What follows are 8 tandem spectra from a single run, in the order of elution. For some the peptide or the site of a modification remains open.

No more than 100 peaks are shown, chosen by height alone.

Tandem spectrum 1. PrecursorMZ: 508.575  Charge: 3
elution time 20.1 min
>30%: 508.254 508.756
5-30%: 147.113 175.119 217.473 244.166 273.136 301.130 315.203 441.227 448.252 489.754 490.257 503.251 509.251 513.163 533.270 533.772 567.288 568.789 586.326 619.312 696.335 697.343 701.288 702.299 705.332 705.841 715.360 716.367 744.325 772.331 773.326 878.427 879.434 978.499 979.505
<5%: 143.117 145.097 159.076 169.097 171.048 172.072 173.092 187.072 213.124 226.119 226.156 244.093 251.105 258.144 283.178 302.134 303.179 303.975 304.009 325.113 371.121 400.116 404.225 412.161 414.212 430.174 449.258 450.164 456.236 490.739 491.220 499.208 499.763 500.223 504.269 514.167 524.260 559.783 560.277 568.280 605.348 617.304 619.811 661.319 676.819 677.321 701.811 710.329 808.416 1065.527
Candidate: NGDTASPK(cam)EYTAGR [75%]; alternatively something else [25%]
Peak annotations: 489.754 y8^2, 533.270 y9^2, 490.257 y8^2 iso1, 978.499 y8, 533.772 y9^2 iso1, 567.288 y5, 696.335 y6, 697.343 y6 iso1, 705.332 y13^2, 619.312 y11^2, 441.227 y7^2, 175.119 y1, 568.789 y10^2, 979.505 y8 iso1, 404.225 y4, 1065.527 y9, 303.179 y3, 619.811 y11^2 iso1, 677.321 y12^2 iso1, 560.277 y10-17^2, 524.260 y9-18^2, 559.783 y10-18^2, 676.819 y12^2, 172.072 b2, 371.121 b4-17

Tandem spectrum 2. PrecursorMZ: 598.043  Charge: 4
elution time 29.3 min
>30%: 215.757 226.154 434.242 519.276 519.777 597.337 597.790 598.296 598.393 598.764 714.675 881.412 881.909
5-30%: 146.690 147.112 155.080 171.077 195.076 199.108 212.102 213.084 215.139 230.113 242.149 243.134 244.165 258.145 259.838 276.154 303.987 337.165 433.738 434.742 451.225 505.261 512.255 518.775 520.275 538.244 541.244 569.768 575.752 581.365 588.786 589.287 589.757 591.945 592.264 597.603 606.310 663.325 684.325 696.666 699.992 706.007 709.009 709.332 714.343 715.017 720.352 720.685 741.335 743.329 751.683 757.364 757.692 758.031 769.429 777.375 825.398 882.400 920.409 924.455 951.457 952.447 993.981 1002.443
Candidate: TQATPKPEDRDQPFGNTTGAEK isolated at M+1 [99%]
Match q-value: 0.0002; Order not shown by the fragments: T1-Q2, P5-K6, P7-Q12, T18-A20
Peak annotations: 597.790 precursor^4, 881.412 y16^2, 881.909 y16^2 iso1, 230.113 b2, 147.112 y1, 684.325 b12^2, 720.352 y7, 505.261 y5, 696.666 y19^3, 777.375 y8, 276.154 y2, 924.455 y9, 993.981 y18^2, 258.145 y2-18, 212.102 b2-18, 606.310 y6, 213.084 b2-17

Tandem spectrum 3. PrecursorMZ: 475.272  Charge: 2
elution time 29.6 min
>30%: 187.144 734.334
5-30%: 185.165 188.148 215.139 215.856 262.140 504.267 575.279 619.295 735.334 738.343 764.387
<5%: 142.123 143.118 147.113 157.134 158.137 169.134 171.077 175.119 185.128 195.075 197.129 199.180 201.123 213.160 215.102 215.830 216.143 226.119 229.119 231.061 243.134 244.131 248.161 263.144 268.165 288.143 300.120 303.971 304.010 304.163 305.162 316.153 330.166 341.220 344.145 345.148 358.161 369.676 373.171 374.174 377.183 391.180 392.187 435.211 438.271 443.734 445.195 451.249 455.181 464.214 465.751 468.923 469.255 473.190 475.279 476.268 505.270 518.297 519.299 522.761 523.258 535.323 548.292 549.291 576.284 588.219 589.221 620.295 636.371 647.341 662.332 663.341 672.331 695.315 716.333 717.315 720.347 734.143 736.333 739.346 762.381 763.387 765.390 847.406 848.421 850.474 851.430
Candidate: VDVTPPPPK [70%]; alternatively something else [30%]
Peak annotations: 147.113 y1, 518.297 y5-17, 535.323 y5, 215.102 b2, 341.220 y3, 438.271 y4, 636.371 y6, 850.474 y8, 519.299 y5-17 iso1, 268.165 y5^2

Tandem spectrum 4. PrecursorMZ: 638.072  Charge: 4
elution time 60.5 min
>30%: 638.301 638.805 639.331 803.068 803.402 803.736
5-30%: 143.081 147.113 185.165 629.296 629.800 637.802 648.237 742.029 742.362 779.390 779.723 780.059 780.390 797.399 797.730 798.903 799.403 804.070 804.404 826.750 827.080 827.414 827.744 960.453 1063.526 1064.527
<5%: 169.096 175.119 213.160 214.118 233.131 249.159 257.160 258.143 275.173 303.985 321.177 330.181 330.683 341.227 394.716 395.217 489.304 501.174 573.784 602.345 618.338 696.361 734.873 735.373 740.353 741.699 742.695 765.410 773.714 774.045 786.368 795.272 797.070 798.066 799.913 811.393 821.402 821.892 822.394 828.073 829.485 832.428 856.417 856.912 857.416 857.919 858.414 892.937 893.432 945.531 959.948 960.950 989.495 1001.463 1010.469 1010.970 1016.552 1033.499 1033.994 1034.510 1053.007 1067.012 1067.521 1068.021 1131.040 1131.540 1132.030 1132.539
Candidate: AAALRPEEDGAFRP(ox)SEAFETLQK [70%]; alternatively something else [30%]
Peak annotations: 803.402 y21^3 iso1, 803.736 y21^3 iso2, 803.068 y21^3, 804.070 y21^3 iso3, 827.080 y22^3 iso1, 1063.526 b11-18, 779.390 y20^3, 779.723 y20^3 iso1, 143.081 b2, 827.414 y22^3 iso2, 826.750 y22^3, 147.113 y1, 780.059 y20^3 iso2, 798.903 y14^2, 780.390 y20^3 iso3, 799.403 y14^2 iso1, 742.029 y19^3 iso1, 1064.527 b11-18 iso1, 827.744 y22^3 iso3, 742.362 y19^3 iso2, 214.118 b3, 258.143 y2-17, 489.304 y4, 734.873 y12^2, 857.919 b16^2 iso1, 741.699 y19^3, 857.416 b16^2, 1034.510 y9-18, 892.937 b17^2, 856.417 y15^2, 275.173 y2, 856.912 y15^2 iso1, 618.338 y5, 821.402 b8-17, 735.373 y12^2 iso1, 742.695 y19^3 iso3, 893.432 b17^2 iso1, 765.410 y6, 341.227 int ALR, 257.160 y2-18, 858.414 b16^2 iso2

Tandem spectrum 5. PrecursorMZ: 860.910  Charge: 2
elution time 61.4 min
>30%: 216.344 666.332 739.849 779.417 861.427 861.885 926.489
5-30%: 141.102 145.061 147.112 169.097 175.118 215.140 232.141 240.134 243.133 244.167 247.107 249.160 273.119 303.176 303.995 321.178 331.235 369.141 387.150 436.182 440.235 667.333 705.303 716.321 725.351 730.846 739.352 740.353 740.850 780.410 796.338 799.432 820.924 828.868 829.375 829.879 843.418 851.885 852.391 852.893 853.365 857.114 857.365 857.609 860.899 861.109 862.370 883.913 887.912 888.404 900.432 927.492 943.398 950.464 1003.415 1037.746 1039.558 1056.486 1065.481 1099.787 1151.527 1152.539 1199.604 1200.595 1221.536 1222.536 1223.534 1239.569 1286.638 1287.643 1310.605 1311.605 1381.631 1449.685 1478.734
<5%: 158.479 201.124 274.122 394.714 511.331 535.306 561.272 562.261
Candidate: ELPAASSDFQ(deam)LQEER [60%]; alternatively ELPAASSDFQLQ(deam)EER [35%]
Localization is not certain.
Peak annotations for the first candidate: 739.849 y13^2, 740.353 y13^2 iso1, 1239.569 y10, 1221.536 y10-18, 852.893 precursor-18^2 iso2, 1152.539 y9, 215.140 a2, 851.885 precursor-18^2, 852.391 precursor-18^2 iso1, 740.850 y13^2 iso2, 1310.605 y11, 240.134 int PAA, 950.464 y7, 1311.605 y11 iso1, 900.432 b9-18, 1222.536 y10-18 iso1, 730.846 y13-18^2, 175.118 y1, 1065.481 y8, 1381.631 y12, 1223.534 y10-18 iso2, 243.133 b2, 561.272 y4

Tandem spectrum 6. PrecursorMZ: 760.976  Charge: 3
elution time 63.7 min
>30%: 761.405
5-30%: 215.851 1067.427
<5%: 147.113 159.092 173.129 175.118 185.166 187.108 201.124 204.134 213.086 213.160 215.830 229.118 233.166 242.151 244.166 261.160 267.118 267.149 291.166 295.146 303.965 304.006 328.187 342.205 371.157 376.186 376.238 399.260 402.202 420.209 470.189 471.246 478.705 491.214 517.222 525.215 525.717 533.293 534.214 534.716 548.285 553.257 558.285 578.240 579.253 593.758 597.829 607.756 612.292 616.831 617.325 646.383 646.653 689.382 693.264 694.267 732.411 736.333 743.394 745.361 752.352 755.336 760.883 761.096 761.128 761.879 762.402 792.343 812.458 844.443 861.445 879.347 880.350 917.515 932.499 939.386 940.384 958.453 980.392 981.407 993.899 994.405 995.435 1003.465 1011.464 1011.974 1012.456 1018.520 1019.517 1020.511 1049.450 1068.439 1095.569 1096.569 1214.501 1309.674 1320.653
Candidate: FFTSHN(deam)GM(ox)QFSTWDSDNDK [95%]
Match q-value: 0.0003; Order not shown by the fragments: T3-G7, N17-D18
Peak annotations: 1067.427 b9, 267.149 a2, 879.347 y7, 1068.439 b9 iso1, 693.264 y6, 147.113 y1, 980.392 y8, 578.240 y5, 159.092 immonium W, 994.405 y17^2 iso1, 880.350 y7 iso1, 295.146 b2, 1214.501 b10, 376.186 y3, 792.343 b7, 534.214 b9^2, 525.215 b9-18^2, 939.386 b8, 694.267 y6 iso1, 470.189 b8^2, 534.716 b9^2 iso1, 940.384 b8 iso1, 993.899 y17^2, 491.214 y4, 525.717 b9-18^2 iso1, 607.756 b10^2

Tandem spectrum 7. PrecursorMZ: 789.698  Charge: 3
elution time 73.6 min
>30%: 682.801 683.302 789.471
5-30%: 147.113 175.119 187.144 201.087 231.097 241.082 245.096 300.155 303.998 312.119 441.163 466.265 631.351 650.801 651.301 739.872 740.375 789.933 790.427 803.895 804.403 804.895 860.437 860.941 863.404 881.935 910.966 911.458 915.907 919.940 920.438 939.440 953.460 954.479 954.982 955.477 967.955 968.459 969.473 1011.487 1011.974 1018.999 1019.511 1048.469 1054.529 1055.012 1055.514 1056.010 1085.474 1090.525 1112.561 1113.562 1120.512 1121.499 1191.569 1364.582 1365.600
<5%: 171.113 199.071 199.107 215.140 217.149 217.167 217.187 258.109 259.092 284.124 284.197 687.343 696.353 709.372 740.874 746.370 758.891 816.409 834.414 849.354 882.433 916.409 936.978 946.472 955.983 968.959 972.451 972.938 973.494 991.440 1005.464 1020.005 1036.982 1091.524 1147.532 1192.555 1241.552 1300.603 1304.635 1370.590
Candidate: GAESSGDMDVLLTHPSFTSESAK isolated at M+1 [99%]
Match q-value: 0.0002; Order not shown by the fragments: G1-E3, P15-A22
Peak annotations: 1055.012 y20^2, 1055.514 y20^2 iso1, 953.460 y9, 968.459 y18^2 iso1, 967.955 y18^2, 1011.487 y19^2, 1056.010 y20^2 iso2, 881.935 y16^2, 1191.569 y11, 939.440 y17^2, 1090.525 y10, 147.113 y1, 882.433 y16^2 iso1, 816.409 y15^2, 258.109 b3, 1304.635 y12, 968.959 y18^2 iso2, 709.372 y13^2, 1091.524 y10 iso1, 758.891 y14^2

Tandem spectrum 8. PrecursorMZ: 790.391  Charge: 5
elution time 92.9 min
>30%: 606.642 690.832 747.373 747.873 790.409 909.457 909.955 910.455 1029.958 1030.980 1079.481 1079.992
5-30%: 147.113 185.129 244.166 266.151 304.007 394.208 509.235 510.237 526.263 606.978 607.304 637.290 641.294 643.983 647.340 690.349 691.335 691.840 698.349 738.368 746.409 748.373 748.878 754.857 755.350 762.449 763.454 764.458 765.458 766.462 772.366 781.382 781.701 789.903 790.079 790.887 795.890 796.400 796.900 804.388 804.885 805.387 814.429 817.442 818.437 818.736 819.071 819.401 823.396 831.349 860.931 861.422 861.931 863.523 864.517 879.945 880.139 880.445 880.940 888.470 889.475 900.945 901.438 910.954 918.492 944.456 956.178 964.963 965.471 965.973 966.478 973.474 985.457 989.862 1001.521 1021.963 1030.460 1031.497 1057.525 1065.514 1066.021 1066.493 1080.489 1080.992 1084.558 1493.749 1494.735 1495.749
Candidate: DGKLN(deam)GSEVGHWVLPPAQDQPLVEANHLLHESDTDK isolated at M+1 [90%]
Order not shown by the fragments: D1-V9, G10-W12, P16-A17, E24-H27, H30-D35
Peak annotations: 909.457 y16^2, 909.955 y16^2 iso1, 747.373 b14^2, 747.873 b14^2 iso1, 910.455 y16^2 iso2, 606.642 y16^3, 1030.980 y18^2, 690.832 b13^2, 748.373 b14^2 iso2, 606.978 y16^3 iso1, 509.235 int PPAQD, 879.945 b17^2, 880.445 b17^2 iso1, 691.335 b13^2 iso1, 1493.749 b14, 1066.021 b20^2 iso1, 804.388 y14^2, 964.963 y17-17^2, 637.290 int PPAQDQ, 805.387 y14^2 iso2, 965.471 y17-17^2 iso1, 266.151 int PPA, 910.954 y16^2 iso3, 394.208 int PPAQ, 1065.514 b20^2, 804.885 y14^2 iso1, 819.071 y22^3 iso1, 860.931 y15^2, 738.368 b14-18^2, 901.438 b9, 880.940 b17^2 iso2, 748.878 b14^2 iso3, 147.113 y1, 831.349 y7, 819.401 y22^3 iso2, 973.474 y17^2, 641.294 b12^2, 965.973 y17-17^2 iso2, 966.478 y17-17^2 iso3, 754.857 y13^2, 795.890 b15^2, 900.945 y16-17^2, 510.237 int PPAQD iso1, 1057.525 y9, 691.840 b13^2 iso2, 818.736 y22^3

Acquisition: This sample is of Bos taurus origin. Recorded for this sample: material: testes parenchyma. The peptides come from proteins digested with trypsin. Which instrument and fragmentation? Q Exactive and HCD.